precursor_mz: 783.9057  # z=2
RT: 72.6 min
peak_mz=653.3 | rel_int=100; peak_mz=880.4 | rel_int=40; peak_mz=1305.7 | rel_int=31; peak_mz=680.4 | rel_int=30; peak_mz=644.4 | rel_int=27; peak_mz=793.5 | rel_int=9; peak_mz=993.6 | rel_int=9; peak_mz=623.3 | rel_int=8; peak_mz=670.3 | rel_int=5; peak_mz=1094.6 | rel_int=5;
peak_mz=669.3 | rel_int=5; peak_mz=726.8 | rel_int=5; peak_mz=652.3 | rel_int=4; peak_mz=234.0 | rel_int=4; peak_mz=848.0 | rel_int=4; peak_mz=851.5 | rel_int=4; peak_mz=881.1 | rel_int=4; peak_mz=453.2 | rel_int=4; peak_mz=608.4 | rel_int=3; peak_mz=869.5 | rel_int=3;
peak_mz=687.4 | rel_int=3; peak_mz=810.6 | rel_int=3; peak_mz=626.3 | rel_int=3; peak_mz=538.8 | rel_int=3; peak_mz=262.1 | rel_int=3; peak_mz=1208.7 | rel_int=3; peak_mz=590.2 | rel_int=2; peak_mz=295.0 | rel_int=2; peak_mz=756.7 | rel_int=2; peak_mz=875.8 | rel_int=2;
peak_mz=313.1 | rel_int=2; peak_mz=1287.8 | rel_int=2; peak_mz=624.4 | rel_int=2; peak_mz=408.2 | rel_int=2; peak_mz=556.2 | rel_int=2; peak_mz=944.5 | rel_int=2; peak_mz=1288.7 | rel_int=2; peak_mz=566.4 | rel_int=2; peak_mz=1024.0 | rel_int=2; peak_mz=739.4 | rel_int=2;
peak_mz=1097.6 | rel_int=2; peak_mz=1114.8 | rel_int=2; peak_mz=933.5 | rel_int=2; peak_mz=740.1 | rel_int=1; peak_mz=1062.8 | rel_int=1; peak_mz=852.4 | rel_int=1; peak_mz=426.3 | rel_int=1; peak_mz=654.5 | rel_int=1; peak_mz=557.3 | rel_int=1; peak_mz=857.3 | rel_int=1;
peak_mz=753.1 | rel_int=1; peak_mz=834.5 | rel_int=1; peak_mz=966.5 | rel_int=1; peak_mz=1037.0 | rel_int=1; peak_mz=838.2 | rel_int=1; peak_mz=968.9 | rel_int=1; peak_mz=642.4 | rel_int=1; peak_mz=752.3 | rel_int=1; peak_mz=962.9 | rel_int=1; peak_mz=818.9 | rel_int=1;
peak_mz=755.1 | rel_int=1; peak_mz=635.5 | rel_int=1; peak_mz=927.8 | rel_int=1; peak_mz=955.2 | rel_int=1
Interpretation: GGFPNTISIGGLFMR, near certain, 99%
PTMs: none | Calculated mass: 1565.8024 Da | Error: -3.6 ppm | Explained intensity: 79% | Cleavages seen: 10 of 14 | Precursor neutral mass: 1565.797 Da | Termini: one end was not made by the enzyme | Stretches of unproven order: G11-L12, F13-R15
Fragment matches: y3 = 453.2; y5 = 623.3; y6 = 680.4; y7 = 793.5; y8 = 880.4; y9 = 993.6; y10 = 1094.6; y11 = 1208.7; y12 = 1305.7; y12^2+ = 653.3; y13^2+ = 726.8; b3 = 262.1; b7 = 687.4; b10 = 944.5; y10-H2O^2+ = 538.8; y12-H2O^2+ = 644.4; b7-H2O = 669.3; b7-NH3 = 670.3; b9-H2O = 869.5; a3 = 234.0; y5 isotope = 624.4

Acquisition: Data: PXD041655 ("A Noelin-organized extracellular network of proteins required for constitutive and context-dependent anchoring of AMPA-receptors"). Species in the dataset: Mus musculus and Rattus norvegicus. Conditions of this sample: method: Orbitrap Elite, nanoLC-MS/MS, CID top-10, positive; genotype: wild type; treatment: affinity purification with anti-GluA1-4 antibody mix. enzyme=trypsin. Precursor fragmentation: CID. Fragment m/z values are accurate only to about 0.5.